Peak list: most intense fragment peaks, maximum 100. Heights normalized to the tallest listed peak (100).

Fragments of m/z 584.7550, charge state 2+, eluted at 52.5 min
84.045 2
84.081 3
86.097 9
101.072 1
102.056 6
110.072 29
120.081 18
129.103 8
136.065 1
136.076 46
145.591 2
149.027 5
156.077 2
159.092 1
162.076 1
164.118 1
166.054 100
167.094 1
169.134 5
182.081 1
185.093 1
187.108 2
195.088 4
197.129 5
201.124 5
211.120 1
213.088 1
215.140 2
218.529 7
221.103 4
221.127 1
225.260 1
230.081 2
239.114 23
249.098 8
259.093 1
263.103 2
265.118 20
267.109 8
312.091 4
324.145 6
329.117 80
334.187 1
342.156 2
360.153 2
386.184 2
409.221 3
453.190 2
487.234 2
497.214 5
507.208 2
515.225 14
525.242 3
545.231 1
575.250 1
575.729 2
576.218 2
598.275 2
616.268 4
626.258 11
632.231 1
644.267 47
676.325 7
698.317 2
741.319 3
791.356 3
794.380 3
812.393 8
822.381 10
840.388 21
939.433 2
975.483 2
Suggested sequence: HTFEEPVYM[+15.9949], probability 99%
Formula: C53H73N11O17S
Precursor error: +4.1 ppm
Matched intensity: 78%
Bonds covered: 7 of 8
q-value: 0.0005
Fragment ions:
- y1, 166.05
- y2, 329.12
- b5, 644.27
- imm. Y, 136.08
- imm. H, 110.07
- b2, 239.11
- b7, 840.39
- y2-CH4SO, 265.12
- imm. F, 120.08
- b4, 515.23
- b5-H2O, 626.26
- b7-H2O, 822.38
- a7, 812.39
- imm. E, 102.06
- internal PV-CO, 169.13
- b4-H2O, 497.21
- internal PV, 197.13
- b2-H2O, 221.10
- b6, 741.32
- y4, 525.24
- b3, 386.18
- imm. E-H2O, 84.05
- internal TFEE, 507.21
- a4, 487.23
- internal EE, 259.09
- a2, 211.12

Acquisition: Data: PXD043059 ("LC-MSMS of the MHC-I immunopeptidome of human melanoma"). Organism: Homo sapiens. Experimental condition: extract: MHC class I immunoprecipitated peptides. Measurement was carried out with no protease digestion. Analysis was carried out on orbitrap.